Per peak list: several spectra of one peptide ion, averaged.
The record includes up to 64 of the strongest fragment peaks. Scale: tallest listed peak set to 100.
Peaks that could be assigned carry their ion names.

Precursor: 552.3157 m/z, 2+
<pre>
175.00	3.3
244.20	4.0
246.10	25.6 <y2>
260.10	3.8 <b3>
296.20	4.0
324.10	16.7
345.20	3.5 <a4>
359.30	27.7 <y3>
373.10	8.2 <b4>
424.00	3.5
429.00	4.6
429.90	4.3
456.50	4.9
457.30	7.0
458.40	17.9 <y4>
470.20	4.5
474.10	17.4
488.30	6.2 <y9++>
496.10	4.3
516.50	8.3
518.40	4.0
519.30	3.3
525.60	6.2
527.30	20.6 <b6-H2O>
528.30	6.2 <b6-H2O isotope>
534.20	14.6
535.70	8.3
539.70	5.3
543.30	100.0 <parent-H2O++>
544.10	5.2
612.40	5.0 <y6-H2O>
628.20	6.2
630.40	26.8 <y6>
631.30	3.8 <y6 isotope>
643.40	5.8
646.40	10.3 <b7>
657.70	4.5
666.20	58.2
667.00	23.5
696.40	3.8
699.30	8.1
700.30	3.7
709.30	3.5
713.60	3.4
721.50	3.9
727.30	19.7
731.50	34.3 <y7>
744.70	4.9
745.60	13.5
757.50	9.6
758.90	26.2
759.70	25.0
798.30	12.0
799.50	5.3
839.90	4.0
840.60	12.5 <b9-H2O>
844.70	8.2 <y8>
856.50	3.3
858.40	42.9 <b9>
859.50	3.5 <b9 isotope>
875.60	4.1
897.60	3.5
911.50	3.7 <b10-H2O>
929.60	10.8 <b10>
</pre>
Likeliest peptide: GAMLTATVLAR [confident, 99%]
Elemental formula: C47H86N14O14S; Monoisotopic mass: 1102.6169 Da; Share of listed intensity explained: 49%

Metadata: Sample origin: Rattus norvegicus. The fragments were produced by CID. Expect fragment mass errors of up to 0.5 m/z.